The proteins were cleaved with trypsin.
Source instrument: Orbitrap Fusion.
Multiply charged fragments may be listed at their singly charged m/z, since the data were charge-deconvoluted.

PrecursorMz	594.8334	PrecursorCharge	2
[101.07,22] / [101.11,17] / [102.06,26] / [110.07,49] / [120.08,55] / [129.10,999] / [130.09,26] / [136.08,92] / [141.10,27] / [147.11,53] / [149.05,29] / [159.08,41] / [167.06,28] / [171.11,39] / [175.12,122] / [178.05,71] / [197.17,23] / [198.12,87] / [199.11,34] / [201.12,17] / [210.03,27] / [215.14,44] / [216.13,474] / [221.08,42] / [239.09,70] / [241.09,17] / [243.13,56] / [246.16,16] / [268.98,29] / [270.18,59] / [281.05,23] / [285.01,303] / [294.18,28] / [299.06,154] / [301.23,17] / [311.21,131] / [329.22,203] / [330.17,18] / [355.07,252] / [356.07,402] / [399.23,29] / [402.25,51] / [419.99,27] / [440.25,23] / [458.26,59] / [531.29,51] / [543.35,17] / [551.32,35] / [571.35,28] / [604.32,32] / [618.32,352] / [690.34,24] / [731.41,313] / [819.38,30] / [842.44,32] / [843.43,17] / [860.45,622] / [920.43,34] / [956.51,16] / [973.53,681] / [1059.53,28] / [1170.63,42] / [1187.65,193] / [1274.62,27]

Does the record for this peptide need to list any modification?
None.

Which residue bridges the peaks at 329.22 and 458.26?
Gap: 129.04 | Match: glutamate (E) | Residue mass: 129.04

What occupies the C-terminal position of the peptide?
Arginine, symbol R.

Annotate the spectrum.
y1 175.12 | y3 402.25 | y4 531.29 | y5 618.32 | y6 731.41 | y7 860.45 | y8 973.53 | y9²⁺ 551.32 | b2 216.13 | b3 329.22 | b4 458.26 | b5 571.35 | y7-H2O 842.44 | y8-NH3 956.51 | b2-H2O 198.12 | b2-NH3 199.11 | b3-H2O 311.21 | b4-H2O 440.25 | a3 301.23 | a5 543.35 | int. IS 201.12 | int. IE-CO 215.14 | int. IE 243.13 | imm(K) 101.11 | imm(E) 102.06

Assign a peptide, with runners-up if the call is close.
SKIEISELNR
ID confidence: near certain, 99%

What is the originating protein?
Keratin, type II cytoskeletal 1 (KRT1, P04264), residues 394 to 403.

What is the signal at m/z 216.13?
The ion b2 accounts for m/z 216.13: the first 2 residues (SK), charge 1+.

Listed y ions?
y1, y3, y4, y5, y6, y7, y8 and y9.